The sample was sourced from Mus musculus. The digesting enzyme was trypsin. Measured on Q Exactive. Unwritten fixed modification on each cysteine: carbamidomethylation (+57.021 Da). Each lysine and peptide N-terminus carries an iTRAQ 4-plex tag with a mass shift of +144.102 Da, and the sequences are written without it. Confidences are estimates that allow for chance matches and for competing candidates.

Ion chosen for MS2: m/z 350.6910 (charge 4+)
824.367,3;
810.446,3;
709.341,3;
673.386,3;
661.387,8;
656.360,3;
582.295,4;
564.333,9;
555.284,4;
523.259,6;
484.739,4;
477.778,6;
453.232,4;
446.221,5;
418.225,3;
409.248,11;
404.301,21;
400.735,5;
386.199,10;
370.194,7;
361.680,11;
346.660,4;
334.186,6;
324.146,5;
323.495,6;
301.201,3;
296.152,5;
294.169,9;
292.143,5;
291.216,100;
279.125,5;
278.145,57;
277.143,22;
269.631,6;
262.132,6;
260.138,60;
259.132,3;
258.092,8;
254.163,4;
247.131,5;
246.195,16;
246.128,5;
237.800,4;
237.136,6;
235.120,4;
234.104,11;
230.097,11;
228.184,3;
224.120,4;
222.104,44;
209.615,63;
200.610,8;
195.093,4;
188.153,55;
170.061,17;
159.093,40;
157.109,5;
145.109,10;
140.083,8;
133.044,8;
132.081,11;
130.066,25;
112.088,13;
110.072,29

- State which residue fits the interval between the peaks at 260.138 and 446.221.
  The observed gap, 186.083, agrees with the residue mass of tryptophan (W), 186.079.

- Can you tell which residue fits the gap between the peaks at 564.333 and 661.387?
  Peak-to-peak difference 97.054; matches proline (P), residue mass 97.053.

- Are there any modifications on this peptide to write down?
  No.

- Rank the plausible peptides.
  DWHRPCLK
Conf.: confident

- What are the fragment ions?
  H immonium 110.07 | R-NH3 immonium 112.09 | C(cam) immonium 133.04 | whole tag 145.11 | W immonium 159.09 | b4³⁺ 247.13 | b1 260.14 | y1 291.22 | b3²⁺ 292.14 | b4-NH3²⁺ 361.68 | b4²⁺ 370.19 | y5-NH3²⁺ 400.74 | y2 404.30 | y5²⁺ 409.25 | a2 418.23 | b2 446.22 | y6²⁺ 477.78 | b7²⁺ 555.28 | y3 564.33 | y4 661.39

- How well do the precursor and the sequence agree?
  The theoretical m/z is 350.6931, which gives an error of -6.1 ppm.